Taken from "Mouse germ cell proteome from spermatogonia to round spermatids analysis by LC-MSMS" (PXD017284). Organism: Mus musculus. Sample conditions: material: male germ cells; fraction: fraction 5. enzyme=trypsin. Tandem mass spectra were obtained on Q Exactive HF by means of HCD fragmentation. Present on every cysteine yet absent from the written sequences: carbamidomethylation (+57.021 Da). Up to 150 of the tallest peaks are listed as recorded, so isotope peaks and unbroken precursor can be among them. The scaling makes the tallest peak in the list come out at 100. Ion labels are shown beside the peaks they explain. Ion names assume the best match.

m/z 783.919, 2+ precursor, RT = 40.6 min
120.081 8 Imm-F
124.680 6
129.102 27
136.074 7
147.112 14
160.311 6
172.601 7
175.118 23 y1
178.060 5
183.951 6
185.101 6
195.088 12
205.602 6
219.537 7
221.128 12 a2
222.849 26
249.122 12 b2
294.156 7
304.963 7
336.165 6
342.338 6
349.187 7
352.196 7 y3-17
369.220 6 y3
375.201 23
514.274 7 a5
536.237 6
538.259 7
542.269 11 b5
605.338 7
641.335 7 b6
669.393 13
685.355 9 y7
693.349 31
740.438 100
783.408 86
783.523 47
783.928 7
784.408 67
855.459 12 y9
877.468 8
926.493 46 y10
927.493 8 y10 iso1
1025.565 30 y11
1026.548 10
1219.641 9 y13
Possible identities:
1) TFVGHVAAVTSGAPPR [very strong]
Modifications: none
Molecular formula: C70H111N21O20
Matched intensity: 26%
From protein: Mitochondrial nucleoid-associated protein 1 (Mtnap1, Q6PIX9)
Residues the ladder does not order: T1-F2, G4-H5, A8-V9, T10-A13